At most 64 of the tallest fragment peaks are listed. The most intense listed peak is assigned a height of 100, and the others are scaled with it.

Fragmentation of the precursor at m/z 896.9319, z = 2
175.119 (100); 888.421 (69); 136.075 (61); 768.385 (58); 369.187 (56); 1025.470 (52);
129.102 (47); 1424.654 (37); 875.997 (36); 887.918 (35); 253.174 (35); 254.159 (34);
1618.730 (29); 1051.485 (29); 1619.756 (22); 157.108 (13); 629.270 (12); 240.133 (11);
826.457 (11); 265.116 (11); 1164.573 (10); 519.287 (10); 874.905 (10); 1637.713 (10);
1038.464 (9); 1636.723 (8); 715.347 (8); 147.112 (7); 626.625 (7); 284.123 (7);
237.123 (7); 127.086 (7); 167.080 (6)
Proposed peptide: RPDMELPADTYLTDR, secure, 99%
Modifications: none | Calculated monoisotopic mass: 1791.8461 Da | Precursor mass error: +1.7 ppm | Matched intensity: 76% | Cleavages seen: 7 of 14 | Source protein: Uncharacterized protein (DPMN_109177, A0A9D4QLQ9) | Location: 233-247 | Protein's organism: Dreissena polymorpha | Stretches of unproven order: M4-E5, P7-D9, T10-D14
What each peak is: y1 +R (175.119) | y6 (768.385) | y9 +PAD (1051.485) | y10 +L (1164.573) | y12 +ME (1424.654) | y14 +PD (1636.723) | b2 +RP (254.159) | b3 +D (369.187) | b5 +ME (629.270) | b9 (1025.470) | b14 (1618.730) | y1-H2O (157.108) | y14-NH3 (1619.756) | precursor-H2O²⁺ (887.918) | precursor-NH3²⁺ (888.421) | internal-TY-CO (237.123) | internal-TY (265.116) | internal-PAD (284.123) | Imm-Y (136.075) | y14 iso1 (1637.713)

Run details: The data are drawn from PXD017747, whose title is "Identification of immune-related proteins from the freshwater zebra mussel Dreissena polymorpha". Source organism: Dreissena polymorpha. The peptides come from proteins digested with trypsin. Instrument used: Q Exactive HF.